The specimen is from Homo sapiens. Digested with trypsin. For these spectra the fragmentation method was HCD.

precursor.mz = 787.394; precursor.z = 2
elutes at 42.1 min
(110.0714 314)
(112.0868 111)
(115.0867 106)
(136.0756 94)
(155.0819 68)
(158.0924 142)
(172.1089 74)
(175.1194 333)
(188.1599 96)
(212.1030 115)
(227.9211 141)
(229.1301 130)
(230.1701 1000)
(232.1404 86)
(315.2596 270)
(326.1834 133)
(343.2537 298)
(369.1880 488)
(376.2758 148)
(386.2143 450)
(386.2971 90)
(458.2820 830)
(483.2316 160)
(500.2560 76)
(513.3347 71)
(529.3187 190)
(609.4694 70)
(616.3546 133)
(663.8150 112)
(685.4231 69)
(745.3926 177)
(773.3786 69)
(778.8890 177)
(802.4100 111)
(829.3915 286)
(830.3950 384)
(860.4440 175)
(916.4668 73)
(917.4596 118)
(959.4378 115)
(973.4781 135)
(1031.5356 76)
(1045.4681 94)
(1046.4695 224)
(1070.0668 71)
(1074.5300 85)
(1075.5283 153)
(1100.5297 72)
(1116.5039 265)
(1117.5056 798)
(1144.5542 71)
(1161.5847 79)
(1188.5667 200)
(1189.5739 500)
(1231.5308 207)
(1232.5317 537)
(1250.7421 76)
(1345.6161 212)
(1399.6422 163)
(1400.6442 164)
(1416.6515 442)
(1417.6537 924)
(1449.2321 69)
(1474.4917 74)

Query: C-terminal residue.
R, that is, arginine.

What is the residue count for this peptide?
Length: 15 residues.

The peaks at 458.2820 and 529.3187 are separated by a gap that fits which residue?
The difference is 71.0367, which corresponds to alanine (A), residue mass 71.0371.

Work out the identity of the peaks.
| m/z | ion |
|---|---|
| 175.12 | y1 +R |
| 232.14 | y2 +G |
| 386.21 | y4 +PG |
| 500.26 | y5 +N |
| 829.39 | y10 |
| 1045.47 | y12 +SE |
| 1116.50 | y13 +A |
| 1231.53 | y14 +D |
| 343.25 | b1 +[TMT6plex]-L |
| 458.28 | b2 +D |
| 529.32 | b3 +A |
| 616.35 | b4 +S |
| 745.39 | b5 +E |
| 802.41 | b6 +G |
| 916.47 | b8 +GG |
| 973.48 | b9 +G |
| 1074.53 | b10 +T |
| 1188.57 | b11 +N |
| 158.09 | y1-NH3 |
| 369.19 | y4-NH3 |
| 483.23 | y5-NH3 |
| 315.26 | a1 |
| 778.89 | precursor-NH3^2+ |
| 212.10 | internal PGG |
| 112.09 | Imm-R-NH3 |
| 230.17 | whole tag |

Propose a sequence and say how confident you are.
[TMT6plex]-LDASEGGGGTNPGGR [secure]

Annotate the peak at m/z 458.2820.
The peak at m/z 458.2820 is b2: the first 2 residues (LD), charge 1+.